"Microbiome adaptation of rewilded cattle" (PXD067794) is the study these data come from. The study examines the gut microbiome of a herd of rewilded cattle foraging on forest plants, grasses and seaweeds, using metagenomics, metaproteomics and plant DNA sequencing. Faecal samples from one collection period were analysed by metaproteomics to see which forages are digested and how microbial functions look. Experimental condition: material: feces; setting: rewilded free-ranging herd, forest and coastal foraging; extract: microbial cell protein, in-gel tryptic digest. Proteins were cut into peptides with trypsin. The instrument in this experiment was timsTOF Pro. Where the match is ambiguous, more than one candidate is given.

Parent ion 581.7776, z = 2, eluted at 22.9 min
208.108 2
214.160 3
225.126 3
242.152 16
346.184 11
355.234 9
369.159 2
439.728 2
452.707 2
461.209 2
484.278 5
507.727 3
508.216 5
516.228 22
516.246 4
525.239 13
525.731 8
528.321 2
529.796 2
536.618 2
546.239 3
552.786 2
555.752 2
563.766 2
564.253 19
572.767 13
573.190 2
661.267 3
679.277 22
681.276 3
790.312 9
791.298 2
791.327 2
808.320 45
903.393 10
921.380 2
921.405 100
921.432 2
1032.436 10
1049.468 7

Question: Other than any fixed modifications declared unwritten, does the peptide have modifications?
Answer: Yes; dioxidation on W6.

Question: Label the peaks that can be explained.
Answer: 346.184: y3 +NGR; 564.253: y4 +W[Dioxidation]; 679.277: y5 +D; 808.320: y6 +E; 921.405: y7 +L; 461.209: y7(2+); 1049.468: y8 +Q; 525.239: y8(2+); 242.152: b2 +IQ; 355.234: b3 +L; 484.278: b4 +E; 546.239: y4-18; 661.267: y5-18; 790.312: y6-18; 791.298: y6-17; 903.393: y7-18; 1032.436: y8-17; 516.228: y8-18(2+); 225.126: b2-17; 572.767: p-18(2+)

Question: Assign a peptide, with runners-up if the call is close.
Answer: IQLEDW[Dioxidation]NGR (90%)

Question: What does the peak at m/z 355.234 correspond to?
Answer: m/z 355.234 is b3: the first 3 residues (IQL), charge 1+.